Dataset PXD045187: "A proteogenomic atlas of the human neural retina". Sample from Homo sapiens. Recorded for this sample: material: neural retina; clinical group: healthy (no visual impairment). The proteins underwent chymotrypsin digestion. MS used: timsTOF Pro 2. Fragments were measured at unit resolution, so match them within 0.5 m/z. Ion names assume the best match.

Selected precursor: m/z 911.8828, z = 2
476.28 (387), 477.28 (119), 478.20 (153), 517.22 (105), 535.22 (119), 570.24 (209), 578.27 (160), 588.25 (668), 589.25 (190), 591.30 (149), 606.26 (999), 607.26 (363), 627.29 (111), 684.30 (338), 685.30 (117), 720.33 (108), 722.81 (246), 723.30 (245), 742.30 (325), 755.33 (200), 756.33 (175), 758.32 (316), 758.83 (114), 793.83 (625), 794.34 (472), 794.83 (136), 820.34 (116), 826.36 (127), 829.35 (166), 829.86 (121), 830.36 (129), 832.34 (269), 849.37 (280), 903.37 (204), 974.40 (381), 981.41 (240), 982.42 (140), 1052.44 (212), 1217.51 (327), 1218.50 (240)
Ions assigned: 476.28 y5, 591.30 y6 +D, 720.33 y7 +E, 849.37 y8 +E, 1217.51 y12, 478.20 b5, 535.22 b6 +G, 606.26 b7 +A, 832.34 b9 +PE, 974.40 b11 +AA, 517.22 b6-H2O, 588.25 b7-H2O, 578.27 a7, 477.28 y5 iso1, 589.25 b7-H2O iso1, 607.26 b7 iso1, 1218.50 y12 iso1
Sequence: SSSESGAPEAAEEDPAAAF - 0.99
Modified residues: none; Error: -1.7 ppm; Bond coverage: 8 of 18; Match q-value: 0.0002; From protein: Clathrin light chain B (CLTB, P09497); Residues: 9-27; Order not fixed by the main ion series: S1-S5, P8-E9, P15-F19